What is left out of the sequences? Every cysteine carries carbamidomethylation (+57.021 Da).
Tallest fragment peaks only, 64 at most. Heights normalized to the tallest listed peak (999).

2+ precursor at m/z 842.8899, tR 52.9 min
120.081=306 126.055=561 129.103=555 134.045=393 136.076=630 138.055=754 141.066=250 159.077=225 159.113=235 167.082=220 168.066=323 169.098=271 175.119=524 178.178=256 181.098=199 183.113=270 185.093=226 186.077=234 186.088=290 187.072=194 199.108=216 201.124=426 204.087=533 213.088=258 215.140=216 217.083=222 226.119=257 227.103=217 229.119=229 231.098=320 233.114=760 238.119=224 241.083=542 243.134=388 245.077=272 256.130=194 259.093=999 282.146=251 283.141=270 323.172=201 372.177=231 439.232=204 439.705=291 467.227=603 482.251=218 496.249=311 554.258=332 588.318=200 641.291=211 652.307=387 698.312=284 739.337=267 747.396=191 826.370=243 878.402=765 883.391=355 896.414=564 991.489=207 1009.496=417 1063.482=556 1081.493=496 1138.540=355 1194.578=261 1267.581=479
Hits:
- GGAPPSGGASSGPTIEEVD (prob. 0.99)
Modifications: none; Elemental formula: C69H109N19O30; Theoretical neutral mass: 1683.7588 Da; Precursor error: +3.8 ppm; Matched intensity: 29%; Backbone bonds with an ion: 11 of 18; Neutral mass: 1683.765 Da; Order not fixed by the main ion series: G1-A3, P5-S6, G7-A9, P13-T14
Peak labels:
- 134.05: y1
- 233.11: y2
- 186.09: b3
- 283.14: b4
- 467.23: b6
- 652.31: b9
- 739.34: b10
- 826.37: b11
- 883.39: b12
- 1081.49: b14
- 1194.58: b15
- 1063.48: b14-H2O
- 439.23: a6
- 226.12: internal-GAP
- 238.12: internal-GPT-H2O
- 256.13: internal-GPT
- 282.15: internal-PPS
- 323.17: internal-GAPP
- 372.18: internal-IEE

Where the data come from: Recorded for this sample: organism: Mus musculus; material: brain; treatment: sialidase. Digested with trypsin. MS instrument: Orbitrap Fusion Lumos | fragmentation: HCD.